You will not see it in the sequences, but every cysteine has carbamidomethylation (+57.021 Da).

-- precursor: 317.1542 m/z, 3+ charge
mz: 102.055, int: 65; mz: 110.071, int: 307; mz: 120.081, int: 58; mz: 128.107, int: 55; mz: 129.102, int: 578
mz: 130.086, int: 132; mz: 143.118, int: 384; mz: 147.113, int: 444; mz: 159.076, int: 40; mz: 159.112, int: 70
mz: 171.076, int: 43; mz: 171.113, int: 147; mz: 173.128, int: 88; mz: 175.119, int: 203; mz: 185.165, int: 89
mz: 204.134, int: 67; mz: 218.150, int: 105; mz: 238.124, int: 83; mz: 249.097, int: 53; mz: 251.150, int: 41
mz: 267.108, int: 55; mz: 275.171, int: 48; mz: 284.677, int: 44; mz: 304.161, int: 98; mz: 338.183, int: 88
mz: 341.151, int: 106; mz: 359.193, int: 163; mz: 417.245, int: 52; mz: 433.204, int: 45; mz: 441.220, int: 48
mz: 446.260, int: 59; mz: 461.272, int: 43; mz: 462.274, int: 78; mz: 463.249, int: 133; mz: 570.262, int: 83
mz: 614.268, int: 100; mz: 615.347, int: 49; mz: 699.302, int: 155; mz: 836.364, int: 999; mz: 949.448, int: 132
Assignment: LHEEHER, probability 99%
PTMs: none
Theoretical neutral mass: 948.4413 Da
Neutral mass: 948.441 Da
Labelled peaks: 102.06 -> Imm-E, 110.07 -> Imm-H, 175.12 -> y1, 251.15 -> b2, 304.16 -> y2, 341.15 -> y5-18^2+, 441.22 -> y3, 570.26 -> y4, 699.30 -> y5, 836.36 -> y6, 949.45 -> precursor

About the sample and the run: This sample is of Nicotiana benthamiana origin. Conditions of this sample: material: leaf nuclear fractions and isolated Cajal bodies; extract: fluorescence-activated sorted nuclei and particles, crosslink reversed; method: label-free, Orbitrap Exploris 480, top20 HCD; pooled peak list. Proteolysis: trypsin. The software merged each recognised isotope cluster into one peak at charge 1.